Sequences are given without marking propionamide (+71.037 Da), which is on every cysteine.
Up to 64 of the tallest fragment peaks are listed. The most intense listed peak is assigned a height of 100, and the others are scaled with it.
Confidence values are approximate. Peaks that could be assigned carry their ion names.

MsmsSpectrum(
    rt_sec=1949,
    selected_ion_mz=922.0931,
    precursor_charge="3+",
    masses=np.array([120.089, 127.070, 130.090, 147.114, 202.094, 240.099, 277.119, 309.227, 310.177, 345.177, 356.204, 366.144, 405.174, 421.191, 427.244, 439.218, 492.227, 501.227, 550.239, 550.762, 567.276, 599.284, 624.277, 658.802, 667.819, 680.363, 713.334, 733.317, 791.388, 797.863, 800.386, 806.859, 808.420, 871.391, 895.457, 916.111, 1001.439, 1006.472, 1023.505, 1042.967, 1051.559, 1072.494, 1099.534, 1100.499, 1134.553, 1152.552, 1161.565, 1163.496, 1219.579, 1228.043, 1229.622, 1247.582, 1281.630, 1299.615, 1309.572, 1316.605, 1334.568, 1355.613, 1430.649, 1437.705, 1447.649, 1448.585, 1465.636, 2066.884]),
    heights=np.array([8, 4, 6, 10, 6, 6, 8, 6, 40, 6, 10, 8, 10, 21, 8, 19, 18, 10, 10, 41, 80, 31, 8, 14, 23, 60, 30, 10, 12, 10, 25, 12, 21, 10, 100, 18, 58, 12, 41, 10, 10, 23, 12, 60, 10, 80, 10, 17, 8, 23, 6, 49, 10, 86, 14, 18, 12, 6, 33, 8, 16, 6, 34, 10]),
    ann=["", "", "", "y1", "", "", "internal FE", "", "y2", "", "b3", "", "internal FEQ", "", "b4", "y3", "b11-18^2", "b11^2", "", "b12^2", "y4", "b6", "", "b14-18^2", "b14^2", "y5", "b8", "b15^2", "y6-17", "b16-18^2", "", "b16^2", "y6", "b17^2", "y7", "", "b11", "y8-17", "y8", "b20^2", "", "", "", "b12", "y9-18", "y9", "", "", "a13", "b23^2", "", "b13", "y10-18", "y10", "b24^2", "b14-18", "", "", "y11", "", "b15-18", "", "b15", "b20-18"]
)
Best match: RQAAGDGGSSNVFSMFEQSQIQEYK
Est. probability: 0.99
Mods: none; Chemical formula: C117H178N34O42S; Error: +0.6 ppm; Share of listed intensity explained: 83%; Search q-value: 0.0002; Neutral mass: 2763.257 Da; Order taken from the database: R1-A3, G5-D6, S9-N11

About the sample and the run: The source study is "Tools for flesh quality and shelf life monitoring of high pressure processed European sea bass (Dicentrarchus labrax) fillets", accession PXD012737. Derived from Dicentrarchus labrax. Conditions of this sample: run type: pooled QC. Digestion enzyme: trypsin. Measured on TripleTOF 5600.